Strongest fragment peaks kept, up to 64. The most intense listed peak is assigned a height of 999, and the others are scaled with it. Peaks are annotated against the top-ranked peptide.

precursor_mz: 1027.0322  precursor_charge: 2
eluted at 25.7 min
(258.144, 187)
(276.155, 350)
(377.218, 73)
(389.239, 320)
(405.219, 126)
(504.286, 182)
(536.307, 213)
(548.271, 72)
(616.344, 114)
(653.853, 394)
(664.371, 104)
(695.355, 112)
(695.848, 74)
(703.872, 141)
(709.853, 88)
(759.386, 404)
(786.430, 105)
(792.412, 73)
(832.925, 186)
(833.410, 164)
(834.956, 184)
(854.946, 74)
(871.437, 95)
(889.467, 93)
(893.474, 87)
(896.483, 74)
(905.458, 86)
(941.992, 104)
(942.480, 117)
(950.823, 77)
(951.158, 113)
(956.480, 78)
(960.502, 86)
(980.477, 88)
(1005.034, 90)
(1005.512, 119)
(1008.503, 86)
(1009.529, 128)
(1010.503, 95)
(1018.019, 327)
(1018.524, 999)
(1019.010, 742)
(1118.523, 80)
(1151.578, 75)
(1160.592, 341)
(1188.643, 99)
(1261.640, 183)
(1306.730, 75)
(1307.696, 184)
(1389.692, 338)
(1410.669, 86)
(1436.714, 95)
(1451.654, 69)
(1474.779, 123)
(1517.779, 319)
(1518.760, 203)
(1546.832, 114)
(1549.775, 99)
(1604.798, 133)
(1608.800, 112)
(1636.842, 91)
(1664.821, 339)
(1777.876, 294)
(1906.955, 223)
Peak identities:
mz,ion
276.16,y(2) +EK
389.24,y(3) +L
536.31,y(4) +F
664.37,y(5) +Q
792.41,y(6) +Q
893.47,y(7) +T
1151.58,y(9) +EE
1436.71,y(11) +ER
1549.78,y(12) +L
941.99,y(15)++ +AYV
405.22,b(4)
504.29,b(5) +V
1160.59,b(10)
1261.64,b(11) +T
1389.69,b(12) +Q
695.36,b(12)++
1517.78,b(13) +Q
759.39,b(13)++
1664.82,b(14) +F
832.93,b(14)++
889.47,b(15)++ +L
1906.96,b(16) +E
258.14,y(2)-H2O
709.85,y(11)-H2O++
377.22,a(4)
1636.84,a(14)
1018.02,parent-H2O++
1018.52,parent-NH3++
Peptide: VAAYVLEREETQQFLEK 99%
Elemental formula: C92H145N23O30 | Theoretical neutral mass: 2052.0528 Da | Share of listed intensity explained: 55% | Backbone bonds with an ion: 12 of 16 | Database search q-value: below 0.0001

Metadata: Sample: Myxococcus xanthus DK 1622. The study asks how the phosphorylated single-domain response regulator EpsW activates exopolysaccharide biosynthesis in Myxococcus xanthus. It compares whole-cell proteomes of an epsW deletion mutant and wild type, and uses MiniTurbo proximity labelling (mTurbo-EpsW versus an sfGFP-mTurbo control) in wild type, difE and difD difG mutant backgrounds to find EpsW interaction partners. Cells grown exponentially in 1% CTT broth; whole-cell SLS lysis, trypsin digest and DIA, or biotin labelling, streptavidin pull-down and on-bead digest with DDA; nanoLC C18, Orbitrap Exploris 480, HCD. Sample conditions: strain: DK1622 background; material: cells. The proteins were cleaved with trypsin. Instrument: Orbitrap Exploris 480, HCD.